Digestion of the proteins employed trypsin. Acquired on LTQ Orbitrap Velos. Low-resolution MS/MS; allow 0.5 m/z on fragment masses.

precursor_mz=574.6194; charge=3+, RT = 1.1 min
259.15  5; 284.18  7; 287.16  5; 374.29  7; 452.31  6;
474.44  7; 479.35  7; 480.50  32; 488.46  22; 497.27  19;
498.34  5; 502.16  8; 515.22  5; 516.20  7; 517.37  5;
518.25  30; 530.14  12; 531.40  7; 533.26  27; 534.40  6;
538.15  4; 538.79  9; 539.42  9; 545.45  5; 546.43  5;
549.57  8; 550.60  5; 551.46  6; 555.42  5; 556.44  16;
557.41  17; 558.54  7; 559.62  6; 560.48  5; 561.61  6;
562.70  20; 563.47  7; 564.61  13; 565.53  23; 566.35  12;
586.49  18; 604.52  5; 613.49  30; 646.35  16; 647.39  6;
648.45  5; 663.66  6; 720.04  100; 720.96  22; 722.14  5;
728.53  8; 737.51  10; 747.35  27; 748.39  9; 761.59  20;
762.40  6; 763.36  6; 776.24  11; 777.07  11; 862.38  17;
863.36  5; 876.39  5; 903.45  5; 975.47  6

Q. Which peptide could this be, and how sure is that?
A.
1. FTFTPPQGVTIDDQR (0.99)

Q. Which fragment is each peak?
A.
y8(2+)	452.31
b9(2+)	488.46
b4	497.27
b4 isotope	498.34
y4-H2O	515.22
y4	533.26
y4 isotope	534.40
b10(2+)	538.79
b11-H2O(2+)	586.49
y11(2+)	613.49
y5	646.35
y5 isotope	647.39
y13(2+)	737.51
y6	747.35
y6 isotope	748.39
b8	876.39
y8	903.45
b9	975.47

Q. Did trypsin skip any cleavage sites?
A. It has none.

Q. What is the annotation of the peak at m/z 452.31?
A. m/z 452.31 = y8(2+); the last 8 residues (GVTIDDQR), charge 2+.

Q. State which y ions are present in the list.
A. y4, y5, y6, y8, y11 and y13.

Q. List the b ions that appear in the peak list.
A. b4, b8, b9 and b10.